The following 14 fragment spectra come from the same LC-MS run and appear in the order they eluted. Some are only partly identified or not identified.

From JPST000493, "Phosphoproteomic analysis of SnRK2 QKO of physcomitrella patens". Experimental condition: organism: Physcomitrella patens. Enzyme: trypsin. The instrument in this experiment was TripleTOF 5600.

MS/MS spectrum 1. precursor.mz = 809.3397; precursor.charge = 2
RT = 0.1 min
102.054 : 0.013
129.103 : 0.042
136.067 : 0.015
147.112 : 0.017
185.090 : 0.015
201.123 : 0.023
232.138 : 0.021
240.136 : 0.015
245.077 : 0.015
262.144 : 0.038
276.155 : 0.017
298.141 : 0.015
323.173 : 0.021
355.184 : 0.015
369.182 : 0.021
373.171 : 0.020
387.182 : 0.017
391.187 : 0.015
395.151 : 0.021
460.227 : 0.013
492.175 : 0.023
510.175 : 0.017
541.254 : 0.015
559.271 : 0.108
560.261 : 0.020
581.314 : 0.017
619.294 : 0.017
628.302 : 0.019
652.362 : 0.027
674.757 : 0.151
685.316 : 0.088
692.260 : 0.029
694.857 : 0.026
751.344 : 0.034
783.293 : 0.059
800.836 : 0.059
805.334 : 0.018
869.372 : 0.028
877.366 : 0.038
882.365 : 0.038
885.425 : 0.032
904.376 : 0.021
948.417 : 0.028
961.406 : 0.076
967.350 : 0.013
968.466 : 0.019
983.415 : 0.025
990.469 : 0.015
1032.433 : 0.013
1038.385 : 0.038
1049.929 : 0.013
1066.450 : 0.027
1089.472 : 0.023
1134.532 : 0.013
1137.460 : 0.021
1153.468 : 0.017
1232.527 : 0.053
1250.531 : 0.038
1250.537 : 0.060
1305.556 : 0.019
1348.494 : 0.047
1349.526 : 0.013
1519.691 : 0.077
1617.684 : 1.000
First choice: LGVPS(+79.97)TTVGS(+79.97)PAEDK, probability 50% / LGVPST(+79.97)TVGS(+79.97)PAEDK, probability 35%
Too few site-determining ions to place the modification firmly.
Precursor neutral mass: 1616.665 Da
Fragment matches, assuming the first: parent 1617.68, y12++ 674.76, y5 559.27, y7-H3PO4 685.32, parent-NH3++ 800.84, y7 783.29, y12 1348.49, y1-H2O 129.10, y2 262.14, y8 882.37, y12-H3PO4 1250.53, y9-H3PO4 885.43, y10-H2O 1066.45, y9 983.42, y3-H2O 373.17, y6-H3PO4 628.30, y11-H3PO4 1153.47, y1 147.11, int PAE 298.14, y3 391.19, y5-H2O 541.25, E immonium 102.05

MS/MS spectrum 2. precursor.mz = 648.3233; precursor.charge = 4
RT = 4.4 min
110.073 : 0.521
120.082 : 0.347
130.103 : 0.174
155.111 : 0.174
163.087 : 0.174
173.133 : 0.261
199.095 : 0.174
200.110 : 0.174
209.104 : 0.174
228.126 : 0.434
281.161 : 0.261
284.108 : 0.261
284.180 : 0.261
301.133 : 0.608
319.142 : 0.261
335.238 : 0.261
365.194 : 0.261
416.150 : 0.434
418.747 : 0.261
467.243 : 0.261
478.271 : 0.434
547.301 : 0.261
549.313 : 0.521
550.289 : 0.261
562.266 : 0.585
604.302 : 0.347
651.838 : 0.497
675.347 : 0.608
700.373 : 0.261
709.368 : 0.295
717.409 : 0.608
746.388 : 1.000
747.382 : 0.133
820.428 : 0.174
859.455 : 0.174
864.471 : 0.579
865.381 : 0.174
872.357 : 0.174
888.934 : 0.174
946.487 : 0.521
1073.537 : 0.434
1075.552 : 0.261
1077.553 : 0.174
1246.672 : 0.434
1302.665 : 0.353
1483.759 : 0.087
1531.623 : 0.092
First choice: LNIHAPAFGS(+79.97)TVNLESLALDYHK, probability 90% / LNIHAPAFGST(+79.97)VNLESLALDYHK, probability 10%
Too few site-determining ions to place the modification firmly.
Modifications: phosphorylation on S10
Theoretical neutral mass: 2589.2629 Da
Mass error: +0.5 ppm
Precursor neutral mass: 2589.264 Da
Fragment matches, assuming the first: y6 746.39, y5 675.35, b7 717.41, y4 562.27, b8 864.47, H immonium 110.07, b5 549.31, y8 946.49, y11++ 651.84, b4 478.27, y11 1302.67, F immonium 120.08, int NIH 365.19, b7-NH3 700.37, y9 1075.55, int HA 209.10, y7 859.46

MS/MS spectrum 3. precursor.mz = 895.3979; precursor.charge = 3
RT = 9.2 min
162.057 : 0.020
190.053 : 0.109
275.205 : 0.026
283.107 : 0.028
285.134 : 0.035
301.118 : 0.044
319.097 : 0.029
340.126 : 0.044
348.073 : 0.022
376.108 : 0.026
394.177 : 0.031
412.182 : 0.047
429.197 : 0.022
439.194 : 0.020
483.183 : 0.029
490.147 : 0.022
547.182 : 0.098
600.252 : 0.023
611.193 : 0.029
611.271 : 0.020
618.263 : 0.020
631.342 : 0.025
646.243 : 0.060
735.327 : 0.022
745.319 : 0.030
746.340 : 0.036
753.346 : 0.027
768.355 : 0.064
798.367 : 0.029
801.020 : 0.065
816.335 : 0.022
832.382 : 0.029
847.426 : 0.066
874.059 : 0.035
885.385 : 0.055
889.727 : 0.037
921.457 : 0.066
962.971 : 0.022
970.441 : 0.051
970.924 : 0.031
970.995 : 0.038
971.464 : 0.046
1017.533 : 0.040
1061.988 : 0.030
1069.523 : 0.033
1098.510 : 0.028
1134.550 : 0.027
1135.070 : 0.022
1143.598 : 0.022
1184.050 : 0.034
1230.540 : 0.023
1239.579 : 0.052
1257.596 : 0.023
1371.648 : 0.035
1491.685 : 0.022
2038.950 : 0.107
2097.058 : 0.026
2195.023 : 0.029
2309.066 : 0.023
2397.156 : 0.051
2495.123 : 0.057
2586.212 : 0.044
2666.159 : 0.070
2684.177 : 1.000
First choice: (+42.01)-M(+15.99)EGNGVVAVYHNNGS(+79.97)GLSENQNKK, probability 98%
Modifications: acetylation on the N-terminus, oxidation on M1 and phosphorylation on S15
Theoretical neutral mass: 2683.1698 Da
Mass error: +0.8 ppm
Precursor neutral mass: 2683.172 Da
Fragment matches: parent 2684.18, b1 190.05, y18 2038.95, b5 547.18, y7 847.43, y17-H3PO4++ 921.46, b6 646.24, y23 2495.12, y15++ 885.39, y23-NH3++ 1239.58, y23-H3PO4 2397.16, y17++ 970.44, y9 1017.53, y18-H3PO4++ 971.00, parent-NH3+++ 889.73, parent-CH4SO+++ 874.06, y13-H3PO4 1371.65, y19++ 1069.52, b7 745.32, b2 319.10, b5-CH4SO 483.18, y23+++ 832.38, y20 2195.02, y22-H3PO4++ 1134.55, y2 275.21, y20-H3PO4 2097.06, y5 631.34, y12-H3PO4 1257.60, y21 2309.07, y13++ 735.33, a1 162.06

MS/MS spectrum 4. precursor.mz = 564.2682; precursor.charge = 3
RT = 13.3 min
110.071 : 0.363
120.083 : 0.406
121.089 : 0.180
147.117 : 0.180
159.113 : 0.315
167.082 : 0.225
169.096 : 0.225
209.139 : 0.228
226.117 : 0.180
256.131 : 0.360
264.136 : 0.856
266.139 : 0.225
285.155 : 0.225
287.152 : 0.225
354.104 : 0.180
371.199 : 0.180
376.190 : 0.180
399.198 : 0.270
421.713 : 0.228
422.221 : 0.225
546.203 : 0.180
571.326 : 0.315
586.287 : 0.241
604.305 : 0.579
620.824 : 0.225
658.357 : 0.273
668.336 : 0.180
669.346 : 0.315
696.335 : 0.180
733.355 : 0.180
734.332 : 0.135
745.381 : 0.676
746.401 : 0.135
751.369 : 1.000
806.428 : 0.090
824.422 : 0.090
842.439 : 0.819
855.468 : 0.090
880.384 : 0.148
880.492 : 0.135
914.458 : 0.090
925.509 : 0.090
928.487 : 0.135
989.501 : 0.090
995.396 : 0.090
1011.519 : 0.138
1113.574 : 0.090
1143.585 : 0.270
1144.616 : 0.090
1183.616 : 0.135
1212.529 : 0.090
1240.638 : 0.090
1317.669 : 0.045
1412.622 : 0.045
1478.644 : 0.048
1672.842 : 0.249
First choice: S(+79.97)VSPPPGFPSSSTHVK, probability 90% / SVS(+79.97)PPPGFPSSSTHVK, probability 10%
Too few site-determining ions to place the modification firmly.
Modifications: phosphorylation on S1
Theoretical neutral mass: 1689.7764 Da
Mass error: +3.8 ppm
Precursor neutral mass: 1689.783 Da
Fragment matches, assuming the first: b8-H3PO4 751.37, y8 842.44, y7 745.38, b7-H3PO4 604.31, F immonium 120.08, H immonium 110.07, b3-H3PO4 256.13, y5 571.33, y13++ 669.35, y6 658.36, y11 1143.59, y12++ 620.82, b2-H3PO4 169.10, b3 354.10, y8-H2O 824.42, y9 989.50, y12 1240.64

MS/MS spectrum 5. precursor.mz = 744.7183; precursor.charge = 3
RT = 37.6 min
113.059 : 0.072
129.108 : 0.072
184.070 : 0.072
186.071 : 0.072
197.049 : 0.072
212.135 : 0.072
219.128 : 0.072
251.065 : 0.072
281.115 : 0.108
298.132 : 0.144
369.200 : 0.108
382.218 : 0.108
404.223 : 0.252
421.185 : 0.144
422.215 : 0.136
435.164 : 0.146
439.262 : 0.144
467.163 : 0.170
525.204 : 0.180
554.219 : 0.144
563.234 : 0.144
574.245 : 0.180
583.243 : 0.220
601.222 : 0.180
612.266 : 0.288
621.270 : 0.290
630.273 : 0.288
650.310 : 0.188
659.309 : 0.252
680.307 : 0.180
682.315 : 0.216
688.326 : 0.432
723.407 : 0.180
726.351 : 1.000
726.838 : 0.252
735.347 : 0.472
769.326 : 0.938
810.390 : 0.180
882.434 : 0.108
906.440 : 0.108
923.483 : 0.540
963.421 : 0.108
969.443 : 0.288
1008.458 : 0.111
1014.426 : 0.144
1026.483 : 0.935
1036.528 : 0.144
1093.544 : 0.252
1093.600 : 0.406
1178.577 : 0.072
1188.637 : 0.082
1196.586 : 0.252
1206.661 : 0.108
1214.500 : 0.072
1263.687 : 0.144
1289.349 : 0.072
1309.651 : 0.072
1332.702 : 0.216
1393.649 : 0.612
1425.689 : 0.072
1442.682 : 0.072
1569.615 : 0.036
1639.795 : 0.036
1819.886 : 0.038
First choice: LGPNGIEEILGLGSLSDYEQK, probability 90%
Modifications: none
Theoretical neutral mass: 2231.1321 Da
Mass error: +0.4 ppm
Precursor neutral mass: 2231.133 Da
Fragment matches: y6 769.33, y9 1026.48, b9 923.48, b11 1093.60, y8 969.44, y11 1196.59, y5 682.32, b14-H2O 1332.70, b8 810.39, b13 1263.69, y9-H2O 1008.46, y7 882.43, b9-NH3 906.44, b12 1206.66, y11-H2O 1178.58, y12 1309.65

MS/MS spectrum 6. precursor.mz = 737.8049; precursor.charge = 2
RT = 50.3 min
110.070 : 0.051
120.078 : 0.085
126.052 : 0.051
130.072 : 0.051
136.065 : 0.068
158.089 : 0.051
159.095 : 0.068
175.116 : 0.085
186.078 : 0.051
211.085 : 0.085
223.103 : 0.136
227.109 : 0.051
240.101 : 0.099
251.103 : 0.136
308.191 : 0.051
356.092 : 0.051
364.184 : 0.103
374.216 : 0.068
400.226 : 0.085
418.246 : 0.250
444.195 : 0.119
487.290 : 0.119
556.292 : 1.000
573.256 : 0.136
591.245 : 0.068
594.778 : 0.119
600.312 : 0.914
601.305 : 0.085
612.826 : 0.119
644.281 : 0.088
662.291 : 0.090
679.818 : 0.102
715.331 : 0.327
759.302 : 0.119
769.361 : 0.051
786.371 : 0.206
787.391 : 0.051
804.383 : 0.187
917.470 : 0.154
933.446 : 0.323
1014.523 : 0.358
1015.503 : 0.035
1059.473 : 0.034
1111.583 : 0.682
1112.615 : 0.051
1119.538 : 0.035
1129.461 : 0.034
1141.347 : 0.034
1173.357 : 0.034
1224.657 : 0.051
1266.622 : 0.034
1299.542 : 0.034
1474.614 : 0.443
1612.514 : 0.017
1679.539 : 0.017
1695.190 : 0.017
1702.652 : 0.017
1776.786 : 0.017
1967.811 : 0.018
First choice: STS(+79.97)WFADPEAQR, probability 75% / S(+79.97)TSWFADPEAQR, probability 15% / ST(+79.97)SWFADPEAQR, probability 5%
Too few site-determining ions to place the modification firmly.
Precursor neutral mass: 1473.595 Da
Fragment matches, assuming the first: y5 600.31, parent 1474.61, y6 715.33, y8 933.45, y7 786.37, y10-H3PO4++ 594.78, b4-H3PO4 444.20, b6-H3PO4 662.29, F immonium 120.08, y1 175.12, y3 374.22, b5-H3PO4 591.25, b3 356.09, y7-NH3 769.36, y9 1119.54

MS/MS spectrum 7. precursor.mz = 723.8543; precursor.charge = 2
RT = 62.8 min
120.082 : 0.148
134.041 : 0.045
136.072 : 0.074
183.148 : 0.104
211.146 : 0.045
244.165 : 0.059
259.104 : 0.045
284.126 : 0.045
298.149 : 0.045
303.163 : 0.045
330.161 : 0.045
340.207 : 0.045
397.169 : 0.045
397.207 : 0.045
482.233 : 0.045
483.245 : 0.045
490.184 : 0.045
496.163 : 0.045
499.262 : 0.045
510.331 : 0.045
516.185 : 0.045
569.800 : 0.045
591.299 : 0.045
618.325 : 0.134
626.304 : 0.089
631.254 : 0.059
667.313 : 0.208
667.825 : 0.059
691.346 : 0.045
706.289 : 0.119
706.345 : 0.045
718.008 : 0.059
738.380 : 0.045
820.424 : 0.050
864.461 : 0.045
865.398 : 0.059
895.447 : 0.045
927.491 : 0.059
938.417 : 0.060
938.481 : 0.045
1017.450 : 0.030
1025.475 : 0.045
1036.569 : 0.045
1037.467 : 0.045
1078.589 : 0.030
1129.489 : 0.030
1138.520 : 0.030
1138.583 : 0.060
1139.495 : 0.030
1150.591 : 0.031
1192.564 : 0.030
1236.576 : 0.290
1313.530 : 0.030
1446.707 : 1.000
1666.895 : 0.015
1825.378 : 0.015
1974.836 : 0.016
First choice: LPPNSELVWS(+79.97)PK, probability 98%
Modifications: phosphorylation on S10
Theoretical neutral mass: 1445.6956 Da
Mass error: -1.1 ppm
Precursor neutral mass: 1445.694 Da
Fragment matches: parent 1446.71, y10 1236.58, y11++ 667.31, y11-H3PO4++ 618.33, a2 183.15, y10-H3PO4 1138.58, y2 244.17, y8-H3PO4 927.49, b2 211.15, y4-H3PO4 499.26, y10-H3PO4++ 569.80, y8 1025.48, y9 1139.50

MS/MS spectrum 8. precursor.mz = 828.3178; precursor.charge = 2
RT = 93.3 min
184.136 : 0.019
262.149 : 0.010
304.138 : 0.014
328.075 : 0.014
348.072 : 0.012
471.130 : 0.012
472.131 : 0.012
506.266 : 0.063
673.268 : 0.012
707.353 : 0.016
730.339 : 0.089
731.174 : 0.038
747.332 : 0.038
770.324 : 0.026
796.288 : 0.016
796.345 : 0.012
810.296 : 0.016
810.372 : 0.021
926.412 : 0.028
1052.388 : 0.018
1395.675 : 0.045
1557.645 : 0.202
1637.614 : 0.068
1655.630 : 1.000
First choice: SSGS(+79.97)PM(+15.99)SPRS(+79.97)PFSR, probability 30% / S(+79.97)SGSPM(+15.99)SPRS(+79.97)PFSR, probability 20% / SSGSPM(+15.99)S(+79.97)PRS(+79.97)PFSR, probability 20% / SS(+79.97)GSPM(+15.99)SPRS(+79.97)PFSR, probability 15%
Too few site-determining ions to place the modification firmly.
Precursor neutral mass: 1654.621 Da
Fragment matches, assuming the first: parent 1655.63, y4 506.27, y7 926.41, b10-H3PO4 1052.39, y5 673.27, y2 262.15

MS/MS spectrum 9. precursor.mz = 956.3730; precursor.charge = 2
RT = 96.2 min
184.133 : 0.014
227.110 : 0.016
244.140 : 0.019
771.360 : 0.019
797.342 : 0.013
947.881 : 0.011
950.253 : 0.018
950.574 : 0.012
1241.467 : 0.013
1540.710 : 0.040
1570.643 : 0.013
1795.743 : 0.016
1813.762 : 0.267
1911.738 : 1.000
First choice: SRPS(+79.97)YGEEESEEGGYR, probability 50% / SRPSY(+79.97)GEEESEEGGYR, probability 5%
Too few site-determining ions to place the modification firmly.
Precursor neutral mass: 1910.731 Da
Fragment matches, assuming the first: parent 1911.74, b2 244.14, b2-NH3 227.11, y14-H3PO4 1570.64, y7 797.34, y11 1241.47

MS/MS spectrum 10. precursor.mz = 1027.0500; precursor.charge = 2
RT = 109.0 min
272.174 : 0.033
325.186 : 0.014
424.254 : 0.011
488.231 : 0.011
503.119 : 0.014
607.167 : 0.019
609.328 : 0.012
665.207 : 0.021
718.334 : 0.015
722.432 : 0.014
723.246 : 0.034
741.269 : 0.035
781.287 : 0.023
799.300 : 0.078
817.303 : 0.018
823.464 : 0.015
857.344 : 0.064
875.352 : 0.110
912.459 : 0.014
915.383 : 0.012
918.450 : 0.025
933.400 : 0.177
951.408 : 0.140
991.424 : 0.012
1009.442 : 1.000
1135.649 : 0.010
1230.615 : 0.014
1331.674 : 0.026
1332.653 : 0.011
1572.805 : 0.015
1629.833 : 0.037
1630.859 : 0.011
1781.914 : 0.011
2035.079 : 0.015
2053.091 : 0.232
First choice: NPLVGGAITGAALSLTETDPR, probability 90%
Modifications: none
Theoretical neutral mass: 2052.0851 Da
Mass error: +0.2 ppm
Precursor neutral mass: 2052.085 Da
Fragment matches: parent 2053.09, y17 1629.83, y2 272.17, y13 1331.67, y8 918.45, y6 718.33, b9 823.46, y16 1572.81, b3 325.19, y12 1230.62, b8 722.43, b7 609.33, b4 424.25, b19 1781.91, b13 1135.65

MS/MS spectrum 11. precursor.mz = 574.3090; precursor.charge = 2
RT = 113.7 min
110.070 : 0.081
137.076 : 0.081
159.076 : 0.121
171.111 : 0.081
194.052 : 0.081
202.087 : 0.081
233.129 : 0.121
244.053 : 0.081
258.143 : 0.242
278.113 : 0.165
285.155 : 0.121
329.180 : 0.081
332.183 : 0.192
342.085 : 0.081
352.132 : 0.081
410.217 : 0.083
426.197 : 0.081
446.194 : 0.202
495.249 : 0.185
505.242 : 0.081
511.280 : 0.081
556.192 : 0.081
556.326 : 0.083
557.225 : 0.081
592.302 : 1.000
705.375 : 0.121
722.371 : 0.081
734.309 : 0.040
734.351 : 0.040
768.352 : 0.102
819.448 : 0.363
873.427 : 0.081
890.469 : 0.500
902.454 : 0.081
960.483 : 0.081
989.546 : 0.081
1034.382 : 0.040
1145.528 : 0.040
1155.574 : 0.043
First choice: SAVANIPYGGAK, probability 90%
Modifications: none
Theoretical neutral mass: 1146.6033 Da
Mass error: +0.1 ppm
Precursor neutral mass: 1146.603 Da
Fragment matches: y6 592.30, y9 890.47, y8 819.45, b3 258.14, y5 495.25, int YGG 278.11, b2 159.08, int VAN 285.16, y8++ 410.22, b5-NH3 426.20, int AV 171.11, b4 329.18, y10 989.55

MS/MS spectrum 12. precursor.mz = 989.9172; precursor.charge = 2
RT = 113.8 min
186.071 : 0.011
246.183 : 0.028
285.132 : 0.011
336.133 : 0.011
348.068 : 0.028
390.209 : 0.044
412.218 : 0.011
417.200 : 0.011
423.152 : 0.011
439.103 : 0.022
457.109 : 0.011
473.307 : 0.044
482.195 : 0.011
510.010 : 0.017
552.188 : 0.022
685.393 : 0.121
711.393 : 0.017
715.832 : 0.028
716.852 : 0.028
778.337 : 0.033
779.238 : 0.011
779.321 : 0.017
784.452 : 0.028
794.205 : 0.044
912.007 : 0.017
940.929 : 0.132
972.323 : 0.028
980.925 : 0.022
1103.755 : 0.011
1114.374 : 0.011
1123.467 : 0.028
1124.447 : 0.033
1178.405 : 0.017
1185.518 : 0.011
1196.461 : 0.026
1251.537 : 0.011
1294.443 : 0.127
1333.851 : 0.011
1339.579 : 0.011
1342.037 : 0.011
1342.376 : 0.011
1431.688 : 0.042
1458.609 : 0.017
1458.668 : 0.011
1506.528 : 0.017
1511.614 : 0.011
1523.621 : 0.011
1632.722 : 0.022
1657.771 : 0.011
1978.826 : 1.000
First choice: HS(+79.97)ESEEDTEAVPDAGVVK, probability 40% / HSES(+79.97)EEDTEAVPDAGVVK, probability 25% / HSESEEDT(+79.97)EAVPDAGVVK, probability 25%
Too few site-determining ions to place the modification firmly.
Precursor neutral mass: 1977.820 Da
Fragment matches, assuming the first: parent 1978.83, parent-H3PO4++ 940.93, b11 1294.44, y7 685.39, y5 473.31, y8 784.45, y2 246.18, b11-H3PO4 1196.46, parent-H2O++ 980.93, b13 1506.53, b6 779.24, b3-H3PO4 336.13, y14 1458.67, y16-NH3 1657.77

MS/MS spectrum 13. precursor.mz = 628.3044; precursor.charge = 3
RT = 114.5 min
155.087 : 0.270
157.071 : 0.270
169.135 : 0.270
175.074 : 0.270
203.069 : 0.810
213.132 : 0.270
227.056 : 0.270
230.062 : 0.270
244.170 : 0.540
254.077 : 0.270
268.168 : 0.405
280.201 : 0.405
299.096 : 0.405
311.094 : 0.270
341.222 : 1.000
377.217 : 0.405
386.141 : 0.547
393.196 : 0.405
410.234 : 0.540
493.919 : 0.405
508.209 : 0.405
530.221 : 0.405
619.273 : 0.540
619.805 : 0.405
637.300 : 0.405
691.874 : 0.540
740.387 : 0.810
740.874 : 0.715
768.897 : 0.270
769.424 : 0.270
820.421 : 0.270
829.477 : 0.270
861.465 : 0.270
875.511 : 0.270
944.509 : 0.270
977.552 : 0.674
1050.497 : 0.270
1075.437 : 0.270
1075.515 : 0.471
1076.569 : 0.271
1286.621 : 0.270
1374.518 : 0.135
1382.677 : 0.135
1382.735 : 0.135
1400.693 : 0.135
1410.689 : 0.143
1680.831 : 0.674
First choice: DSSGGPPPLPASPSKS(+79.97)PPK, probability 65% / DSSGGPPPLPAS(+79.97)PSKSPPK, probability 20% / DSSGGPPPLPASPS(+79.97)KSPPK, probability 5%
Too few site-determining ions to place the modification firmly.
Precursor neutral mass: 1881.891 Da
Fragment matches, assuming the first: y3 341.22, b2 203.07, y14++ 740.39, y10-H3PO4 977.55, y17 1680.83, y2 244.17, y4-H3PO4 410.23, y5-NH3 619.27, y10 1075.52, y4 508.21, a2 175.07, y15++ 768.90, y13 1382.74

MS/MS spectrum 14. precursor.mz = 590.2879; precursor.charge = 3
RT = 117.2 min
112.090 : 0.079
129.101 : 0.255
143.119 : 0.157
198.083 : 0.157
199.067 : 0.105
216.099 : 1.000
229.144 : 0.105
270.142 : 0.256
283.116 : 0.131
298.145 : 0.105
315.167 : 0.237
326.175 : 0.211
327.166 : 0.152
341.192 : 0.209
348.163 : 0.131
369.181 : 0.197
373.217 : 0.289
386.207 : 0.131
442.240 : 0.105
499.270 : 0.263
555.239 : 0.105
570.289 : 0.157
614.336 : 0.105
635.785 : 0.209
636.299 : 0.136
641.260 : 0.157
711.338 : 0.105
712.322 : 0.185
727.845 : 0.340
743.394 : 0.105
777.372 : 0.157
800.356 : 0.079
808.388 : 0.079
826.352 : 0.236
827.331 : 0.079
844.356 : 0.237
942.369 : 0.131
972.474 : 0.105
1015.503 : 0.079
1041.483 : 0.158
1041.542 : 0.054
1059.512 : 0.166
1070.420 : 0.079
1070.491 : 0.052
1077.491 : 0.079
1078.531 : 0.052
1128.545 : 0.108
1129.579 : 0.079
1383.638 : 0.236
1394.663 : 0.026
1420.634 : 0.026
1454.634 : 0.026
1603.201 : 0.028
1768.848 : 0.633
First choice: TNVALLSKDDATS(+79.97)PTR, probability 95%
Modifications: phosphorylation on S13
Theoretical neutral mass: 1767.8404 Da
Mass error: +0.8 ppm
Precursor neutral mass: 1767.842 Da
Fragment matches: b2 216.10, parent 1768.85, y13++ 727.85, y3 373.22, b3 315.17, y12 1383.64, y11++ 635.79, b4-NH3 369.18, y10-H3PO4 1059.51, y5 641.26, y14++ 777.37, b4 386.21, y8 942.37, b3-NH3 298.15, y4-H3PO4 442.24, y6-H3PO4 614.34, y9-H3PO4 972.47, y7 827.33